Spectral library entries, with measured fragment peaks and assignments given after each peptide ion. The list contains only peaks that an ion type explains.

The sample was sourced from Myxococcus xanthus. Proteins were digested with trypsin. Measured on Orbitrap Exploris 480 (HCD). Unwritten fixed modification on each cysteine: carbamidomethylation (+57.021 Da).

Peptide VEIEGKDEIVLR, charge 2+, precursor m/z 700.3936
Peak: 342.202 / 312 <b3>;
Peak: 429.200 / 521 <internal EIEG>;
Peak: 465.275 / 256 <y8(2+)>;
Peak: 520.791 / 267 <y9-H2O(2+)>;
Peak: 529.796 / 337 <y9(2+)>;
Peak: 641.851 / 227 <y11-H2O(2+)>;
Peak: 650.860 / 469 <y11(2+)>;
Peak: 744.426 / 520 <y6>;
Peak: 872.516 / 329 <y7>;
Peak: 929.543 / 1000 <y8>;
Peak: 1058.584 / 869 <y9>;
Peak: 1171.676 / 523 <y10>
Conf.: 99%